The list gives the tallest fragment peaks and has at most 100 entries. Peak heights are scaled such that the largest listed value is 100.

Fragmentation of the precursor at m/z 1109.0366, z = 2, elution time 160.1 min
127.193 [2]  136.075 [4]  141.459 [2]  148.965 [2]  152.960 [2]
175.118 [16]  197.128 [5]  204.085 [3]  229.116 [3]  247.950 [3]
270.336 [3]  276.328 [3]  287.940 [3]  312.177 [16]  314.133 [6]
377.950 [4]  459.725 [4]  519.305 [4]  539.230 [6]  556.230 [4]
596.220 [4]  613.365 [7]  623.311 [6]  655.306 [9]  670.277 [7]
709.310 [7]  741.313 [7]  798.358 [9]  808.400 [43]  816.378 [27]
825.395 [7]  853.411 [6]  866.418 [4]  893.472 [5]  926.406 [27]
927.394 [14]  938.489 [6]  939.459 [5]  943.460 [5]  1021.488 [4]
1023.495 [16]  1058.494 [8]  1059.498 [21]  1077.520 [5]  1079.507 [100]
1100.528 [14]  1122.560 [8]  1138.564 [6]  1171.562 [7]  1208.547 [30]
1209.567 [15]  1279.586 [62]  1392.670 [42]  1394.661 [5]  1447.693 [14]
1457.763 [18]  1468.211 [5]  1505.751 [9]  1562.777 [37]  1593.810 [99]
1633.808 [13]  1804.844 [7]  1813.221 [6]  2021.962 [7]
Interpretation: VPTDGNAGLLAEPQIAMFC(+57.02)GR (confidence 99%)
Calculated mass: 2216.0718 Da
Source protein: Amyloid-beta precursor protein (APP, P05067)
Species: Homo sapiens
Precursor neutral mass: 2216.059 Da
Fragment annotation:
175.12: y1
197.13: b2
314.13: PTD internal
556.23: PTDGNA internal
655.31: b7
670.28: y5
741.31: y6
808.40: y15-H2O²⁺
938.49: b10
1059.50: y20²⁺
1079.51: y9
1100.53: p-NH3²⁺
1138.56: b12
1208.55: y10
1279.59: y11
1392.67: y12
1505.75: y13
1562.78: y14
1633.81: y15

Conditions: This sample is of Homo sapiens origin. Recorded for this sample: material: conditioned medium (secretome); treatment: normoxia (21% oxygen); time: 24 h; medium: serum-free DMEM; method: SILAC (heavy R10/K8 and light R0/K0, mixed 1:1); silac mix: bone tropic heavy, parental light. The fragments were produced by HCD.